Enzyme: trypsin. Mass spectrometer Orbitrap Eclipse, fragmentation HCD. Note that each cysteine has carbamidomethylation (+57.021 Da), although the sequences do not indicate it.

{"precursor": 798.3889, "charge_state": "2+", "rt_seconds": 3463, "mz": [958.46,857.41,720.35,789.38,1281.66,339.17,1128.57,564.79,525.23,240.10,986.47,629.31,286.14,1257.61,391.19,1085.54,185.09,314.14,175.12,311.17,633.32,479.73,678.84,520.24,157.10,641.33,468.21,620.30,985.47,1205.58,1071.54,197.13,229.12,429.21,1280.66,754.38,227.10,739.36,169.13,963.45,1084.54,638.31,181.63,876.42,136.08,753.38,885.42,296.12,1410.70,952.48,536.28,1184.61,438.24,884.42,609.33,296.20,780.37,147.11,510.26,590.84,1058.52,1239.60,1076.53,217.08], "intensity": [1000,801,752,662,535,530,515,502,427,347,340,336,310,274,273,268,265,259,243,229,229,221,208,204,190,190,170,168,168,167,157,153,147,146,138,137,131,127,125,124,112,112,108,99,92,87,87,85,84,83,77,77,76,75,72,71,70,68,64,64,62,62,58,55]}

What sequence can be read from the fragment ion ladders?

Precursor: m/z 798.3889; charge: 2+; neutral mass: 1594.763 Da.

y ions, from the C-terminus, starting at water plus a proton (19.018):
y1 175.12: +156.10 = R
y3 391.19: +216.07 = maybe D + T, or E + S; order not shown
y4 520.24: +129.05 = E
y5 633.32: +113.08 = L/I
y6 720.35: +87.03 = S
y7 857.41: +137.06 = H
y8 958.46: +101.05 = T
y9 1071.54: +113.08 = L/I
y10 1128.57: +57.03 = G
y11 1257.61: +129.04 = E
From the last y ion to the intact peptide (MH+): 338.16 = an unassigned stretch

b series, read from the N-terminus, beginning at a proton (1.007):
b(n) 240.10: +239.09 = an unassigned stretch
b(n) 339.17: +99.07 = V
b(n) 468.21: +129.04 = E
b(n) 525.23: +57.02 = G
b(n) 638.31: +113.08 = L/I
b(n) 739.36: +101.05 = T
b(n) 876.42: +137.06 = H
b(n) 963.45: +87.03 = S
b(n) 1076.53: +113.08 = L/I
b(n) 1205.58: +129.05 = E
Difference between MH+ less water and the last b ion: 372.18 = an unassigned stretch

Together the steps give [239.09 Da]VEGLTHSLE[216.07 Da]R, with each open stretch written as its mass. Read L as L or I.

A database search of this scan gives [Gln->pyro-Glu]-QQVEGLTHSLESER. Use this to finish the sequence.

[Gln->pyro-Glu]-QQ weighs 239.091, for the gap of 239.09.
SE weighs 216.075, for the gap of 216.07.
Calculated mass 1594.759 Da; observed 1594.763 Da.

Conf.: 0.99
Ion assignments: 175.12 is y1 +R, 391.19 is y3 +SE, 520.24 is y4 +E, 633.32 is y5 +L, 720.35 is y6 +S, 857.41 is y7 +H, 429.21 is y7^2+, 958.46 is y8 +T, 479.73 is y8^2+, 1071.54 is y9 +L, 536.28 is y9^2+, 1128.57 is y10 +G, 564.79 is y10^2+, 1257.61 is y11 +E, 629.31 is y11^2+, 678.84 is y12^2+ +V, 240.10 is b2 +[Gln->pyro-Glu]-QQ, 339.17 is b3 +V, 468.21 is b4 +E, 525.23 is b5 +G, 638.31 is b6 +L, 739.36 is b7 +T, 876.42 is b8 +H, 963.45 is b9 +S, 1076.53 is b10 +L, 1205.58 is b11 +E, 1239.60 is y11-H2O, 620.30 is b6-H2O, 1058.52 is b10-H2O, 311.17 is a3, 789.38 is parent-H2O^2+, 217.08 is int ES, 229.12 is int VE, 286.14 is int VEG